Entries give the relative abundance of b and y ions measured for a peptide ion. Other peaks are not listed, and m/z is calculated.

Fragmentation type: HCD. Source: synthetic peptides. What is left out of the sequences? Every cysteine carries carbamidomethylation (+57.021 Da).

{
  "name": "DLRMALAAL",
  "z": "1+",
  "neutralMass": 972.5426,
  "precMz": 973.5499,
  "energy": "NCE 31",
  "ions": [[858.523,100,"y8"],[842.455,12,"b8"],[385.219,9,"b3"],[745.439,7,"y7"],[700.381,6,"b6"],[771.418,6,"b7"],[516.260,4,"b4"]]
}

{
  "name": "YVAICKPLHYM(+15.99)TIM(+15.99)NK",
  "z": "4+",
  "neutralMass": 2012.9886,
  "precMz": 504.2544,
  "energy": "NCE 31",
  "ions": [[584.626,100,"y14^3"],[784.375,60,"y12^2"],[640.312,51,"y10^2"],[585.287,44,"b14^3"],[523.253,33,"y12^3"],[560.947,31,"y13^3"],[263.139,29,"b2"],[617.649,29,"y15^3"],[704.360,29,"y11^2"],[147.113,20,"y1"],[535.244,16,"y8^2"],[622.323,13,"y5"],[261.156,11,"y2"],[408.191,11,"y3"],[840.917,11,"y13^2"],[334.176,9,"b3"],[932.422,9,"y7"],[466.714,7,"y7^2"],[521.275,7,"y4"],[623.326,7,"b10^2"],[769.358,7,"y6"],[876.436,7,"y14^2"],[1279.617,7,"y10"],[131.081,4,"y2^2"],[591.786,4,"y9^2"],[1069.480,4,"y8"],[607.291,2,"b5"],[877.427,2,"b14^2"]]
}

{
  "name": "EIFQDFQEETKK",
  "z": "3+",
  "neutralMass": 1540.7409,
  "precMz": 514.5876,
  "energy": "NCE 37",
  "ions": [[147.113,100,"y1"],[634.341,79,"y5"],[1024.495,72,"y8"],[376.255,65,"y3"],[275.208,54,"y2"],[505.298,46,"y4"],[909.468,43,"y7"],[762.399,34,"y6"],[512.751,31,"y8^2"],[243.134,29,"b2"],[633.288,22,"b5"],[455.237,18,"y7^2"],[253.153,13,"y4^2"],[576.780,12,"y9^2"],[381.703,10,"y6^2"],[650.314,9,"y10^2"],[1152.553,7,"y9"]]
}

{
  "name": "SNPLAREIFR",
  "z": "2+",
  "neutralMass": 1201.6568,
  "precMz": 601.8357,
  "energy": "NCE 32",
  "ions": [[175.119,100,"y1"],[202.082,57,"b2"],[501.298,57,"y8^2"],[1028.552,44,"b9"],[435.271,31,"y3"],[564.314,21,"y4"],[768.400,19,"b7"],[881.484,17,"b8"],[299.135,16,"b3"],[322.187,13,"y2"],[1001.589,13,"y8"],[639.357,10,"b6"],[558.320,9,"y9^2"],[412.219,6,"b4"],[791.452,6,"y6"],[360.711,4,"y5^2"],[396.230,4,"y6^2"],[720.415,3,"y5"],[483.256,1,"b5"]]
}

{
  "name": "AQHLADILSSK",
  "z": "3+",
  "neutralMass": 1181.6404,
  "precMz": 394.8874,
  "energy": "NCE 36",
  "ions": [[321.177,100,"y3"],[337.162,89,"b3"],[234.145,65,"y2"],[147.113,59,"y1"],[434.261,47,"y4"],[636.310,46,"b6"],[450.246,28,"b4"],[521.283,13,"b5"],[547.345,5,"y5"],[662.372,5,"y6"],[749.394,5,"b7"],[318.659,4,"b6^2"],[200.103,2,"b2"],[846.493,2,"y8"]]
}

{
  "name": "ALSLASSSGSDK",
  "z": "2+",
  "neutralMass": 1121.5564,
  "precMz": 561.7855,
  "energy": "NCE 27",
  "ions": [[738.326,100,"y8"],[938.443,93,"y10"],[185.128,71,"b2"],[667.289,71,"y7"],[272.160,47,"b3"],[851.411,25,"y9"],[580.257,18,"y6"],[469.725,12,"y10^2"],[493.225,9,"y5"],[385.245,8,"b4"],[456.282,8,"b5"],[406.193,6,"y4"],[526.267,4,"y11^2"],[426.209,3,"y9^2"],[147.113,2,"y1"],[262.140,2,"y2"],[349.172,2,"y3"],[543.314,2,"b6"],[369.667,1,"y8^2"]]
}

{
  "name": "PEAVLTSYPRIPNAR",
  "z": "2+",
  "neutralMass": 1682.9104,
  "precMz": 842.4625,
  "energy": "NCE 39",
  "ions": [[298.140,100,"b3"],[227.103,65,"b2"],[175.119,30,"y1"],[397.208,28,"b4"],[457.252,17,"y4"],[729.415,15,"y13^2"],[1114.589,10,"b10"],[570.336,8,"y5"],[1227.673,7,"b11"],[510.292,5,"b5"],[246.156,4,"y2"],[493.780,4,"y8^2"],[412.248,3,"y7^2"],[537.296,3,"y9^2"],[644.362,3,"y11^2"],[793.936,3,"y14^2"],[823.490,3,"y7"],[1073.585,3,"y9"],[587.820,2,"y10^2"],[611.340,2,"b6"],[693.896,2,"y12^2"],[1174.633,2,"y10"],[1287.717,2,"y11"],[1509.806,2,"b14"],[360.199,1,"y3"]]
}

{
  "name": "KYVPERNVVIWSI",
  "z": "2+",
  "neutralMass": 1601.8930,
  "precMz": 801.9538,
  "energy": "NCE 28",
  "ions": [[599.851,100,"b10^2"],[1198.694,90,"b10"],[1212.674,78,"y10"],[692.890,70,"b11^2"],[736.406,61,"b12^2"],[543.309,58,"b9^2"],[391.234,52,"b3"],[1085.610,47,"b9"],[405.213,44,"y3"],[219.134,33,"y2"],[493.775,15,"b8^2"],[1311.742,15,"y11"],[292.166,14,"b2"],[986.542,13,"b8"],[1384.774,10,"b11"],[518.297,7,"y4"],[132.102,4,"y1"],[1474.805,4,"y12"],[444.240,2,"b7^2"],[773.430,2,"b6"],[887.473,2,"b7"],[606.840,1,"y10^2"]]
}

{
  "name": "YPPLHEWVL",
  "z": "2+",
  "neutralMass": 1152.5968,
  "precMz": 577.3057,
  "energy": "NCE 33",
  "ions": [[893.488,100,"y7"],[132.102,76,"y1"],[261.123,72,"b2"],[923.441,69,"b7"],[231.170,54,"y2"],[737.362,50,"b6"],[990.541,50,"y8"],[683.351,35,"y5"],[1022.509,23,"b8"],[369.184,22,"b6^2"],[462.224,22,"b7^2"],[495.774,13,"y8^2"],[358.176,11,"b3"],[608.319,11,"b5"],[546.292,7,"y4"]]
}